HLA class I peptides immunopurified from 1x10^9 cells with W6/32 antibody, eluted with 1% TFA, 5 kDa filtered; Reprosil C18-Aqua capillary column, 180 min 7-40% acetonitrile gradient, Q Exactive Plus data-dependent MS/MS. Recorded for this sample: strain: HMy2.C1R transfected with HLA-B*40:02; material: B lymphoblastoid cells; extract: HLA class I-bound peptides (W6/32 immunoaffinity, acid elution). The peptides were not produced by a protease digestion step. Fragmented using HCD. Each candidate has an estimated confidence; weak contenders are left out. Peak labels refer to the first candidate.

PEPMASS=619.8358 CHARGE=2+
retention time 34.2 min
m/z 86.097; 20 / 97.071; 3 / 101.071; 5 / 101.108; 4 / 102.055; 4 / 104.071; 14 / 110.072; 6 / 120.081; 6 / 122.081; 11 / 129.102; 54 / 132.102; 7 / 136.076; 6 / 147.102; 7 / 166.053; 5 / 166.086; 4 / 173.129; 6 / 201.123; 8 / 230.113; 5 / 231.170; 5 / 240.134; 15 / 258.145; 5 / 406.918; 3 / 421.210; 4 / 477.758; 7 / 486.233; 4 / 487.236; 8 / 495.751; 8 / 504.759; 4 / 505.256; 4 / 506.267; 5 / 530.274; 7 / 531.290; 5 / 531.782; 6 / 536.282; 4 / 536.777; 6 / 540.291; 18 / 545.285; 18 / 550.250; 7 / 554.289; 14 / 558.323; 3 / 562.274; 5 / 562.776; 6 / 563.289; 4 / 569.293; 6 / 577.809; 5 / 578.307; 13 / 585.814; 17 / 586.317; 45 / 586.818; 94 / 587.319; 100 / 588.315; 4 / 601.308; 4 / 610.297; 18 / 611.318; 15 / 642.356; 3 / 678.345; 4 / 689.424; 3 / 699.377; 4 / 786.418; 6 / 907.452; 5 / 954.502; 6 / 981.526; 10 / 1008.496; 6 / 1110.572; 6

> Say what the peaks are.
132.102 = y1 +L, 231.170 = y2 +V, 689.424 = y6, 981.526 = y8 +YE, 1110.572 = y9 +E, 258.145 = b2 +KE, 421.210 = b3 +Y, 550.250 = b4 +E, 678.345 = b5 +K, 907.452 = b7 +TQ, 1008.496 = b8 +T, 504.759 = b8(2+), 554.289 = b9(2+) +V, 240.134 = b2-18, 495.751 = b8-18(2+), 545.285 = b9-18(2+), 101.108 = a1, 611.318 = p-17(2+), 86.097 = L/I immonium, 101.071 = Q immonium, 102.055 = E immonium, 136.076 = Y immonium

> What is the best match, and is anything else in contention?
KEYEKTQTVL
P(correct): 0.99

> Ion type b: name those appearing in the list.
b2, b3, b4, b5, b7, b8 and b9.